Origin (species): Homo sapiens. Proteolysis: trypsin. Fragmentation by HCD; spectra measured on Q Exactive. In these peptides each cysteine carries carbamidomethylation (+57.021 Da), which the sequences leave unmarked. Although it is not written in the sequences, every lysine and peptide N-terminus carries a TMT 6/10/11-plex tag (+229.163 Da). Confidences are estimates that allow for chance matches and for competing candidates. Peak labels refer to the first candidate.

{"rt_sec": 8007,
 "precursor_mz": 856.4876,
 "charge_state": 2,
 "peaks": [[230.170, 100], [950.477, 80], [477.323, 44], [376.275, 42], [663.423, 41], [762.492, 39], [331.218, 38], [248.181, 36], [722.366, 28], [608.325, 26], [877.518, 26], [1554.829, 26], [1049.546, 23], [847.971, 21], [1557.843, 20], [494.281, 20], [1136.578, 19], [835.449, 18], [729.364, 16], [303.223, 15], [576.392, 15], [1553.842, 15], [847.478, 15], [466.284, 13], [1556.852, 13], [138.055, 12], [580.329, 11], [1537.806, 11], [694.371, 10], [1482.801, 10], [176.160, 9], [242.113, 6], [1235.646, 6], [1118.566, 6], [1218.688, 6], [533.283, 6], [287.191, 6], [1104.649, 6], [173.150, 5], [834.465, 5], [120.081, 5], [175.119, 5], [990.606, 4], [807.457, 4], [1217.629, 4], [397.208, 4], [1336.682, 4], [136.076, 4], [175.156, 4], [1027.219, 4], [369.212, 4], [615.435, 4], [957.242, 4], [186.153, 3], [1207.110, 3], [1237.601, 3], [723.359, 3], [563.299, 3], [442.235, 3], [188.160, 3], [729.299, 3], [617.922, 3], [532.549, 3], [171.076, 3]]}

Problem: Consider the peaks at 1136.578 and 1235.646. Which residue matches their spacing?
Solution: The two peaks differ by 99.068; this matches valine (V), residue mass 99.068.

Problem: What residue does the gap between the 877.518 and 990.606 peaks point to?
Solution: That is a gap of 113.088, so it matches leucine or isoleucine (L/I) (residue mass 113.084).

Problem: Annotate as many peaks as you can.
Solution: imm Y (136.08), whole tag (230.17), a1 (303.22), b1 (331.22), y1 (376.28), a2 (466.28), y2 (477.32), b2 (494.28), y3 (576.39), a3 (580.33), b3 (608.33), y4 (663.42), a4 (694.37), b4 (722.37), y5 (762.49), a5 (807.46), b5 (835.45), parent-H2O^2 (847.48), parent-NH3^2 (847.97), y6 (877.52), b6 (950.48), y7 (990.61), b7 (1049.55), y8 (1104.65), b8-H2O (1118.57), b8 (1136.58), b9-H2O (1217.63), y9 (1218.69), b9 (1235.65), b10 (1336.68)

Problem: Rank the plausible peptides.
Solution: TYNNLDVSVTK (0.99)

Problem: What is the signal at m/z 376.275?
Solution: m/z 376.275 is labelled y1, which refers to the last residue (K), charge 1+.

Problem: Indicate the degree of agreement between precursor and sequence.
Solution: A theoretical m/z of 856.4852 puts the error at +2.8 ppm.

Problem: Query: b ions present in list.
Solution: b1, b2, b3, b4, b5, b6, b7, b8, b9 and b10.